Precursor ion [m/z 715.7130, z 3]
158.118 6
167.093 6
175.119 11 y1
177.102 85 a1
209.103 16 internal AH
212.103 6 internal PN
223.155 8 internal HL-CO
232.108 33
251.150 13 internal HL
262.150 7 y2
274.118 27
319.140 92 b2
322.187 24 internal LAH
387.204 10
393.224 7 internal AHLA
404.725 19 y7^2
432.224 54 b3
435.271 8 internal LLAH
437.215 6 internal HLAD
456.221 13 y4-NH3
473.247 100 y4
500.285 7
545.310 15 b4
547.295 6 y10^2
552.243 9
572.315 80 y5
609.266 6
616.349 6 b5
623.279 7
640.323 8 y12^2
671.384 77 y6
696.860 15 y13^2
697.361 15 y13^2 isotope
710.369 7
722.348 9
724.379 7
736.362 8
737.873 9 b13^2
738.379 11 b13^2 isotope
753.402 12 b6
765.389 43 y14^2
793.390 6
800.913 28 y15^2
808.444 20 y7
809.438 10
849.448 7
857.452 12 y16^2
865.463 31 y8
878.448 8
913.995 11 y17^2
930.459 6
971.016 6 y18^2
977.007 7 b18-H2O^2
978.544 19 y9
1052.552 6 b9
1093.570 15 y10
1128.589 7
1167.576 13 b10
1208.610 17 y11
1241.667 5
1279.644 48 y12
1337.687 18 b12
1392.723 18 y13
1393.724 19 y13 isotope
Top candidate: [+57.0215]-FNLLAHLADDLGHVVPNSR
Posterior probability: 85%
Runners-up: nothing close
PTMs: carbamidomethylation on the N-terminus
Molecular formula: C95H149N29O28
Mass error: +2.1 ppm
Bonds covered: 17 of 18

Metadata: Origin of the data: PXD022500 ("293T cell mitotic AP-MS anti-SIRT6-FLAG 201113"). This sample is of Homo sapiens origin. Sample details: strain: HEK293T; material: cells; treatment: paclitaxel (mitotic arrest); time: mitosis; medium: DMEM with 10% fetal bovine serum; extract: anti-FLAG immunoprecipitation, in-gel digest. Digestion: trypsin. Precursors were fragmented using HCD; instrument: Q Exactive HF.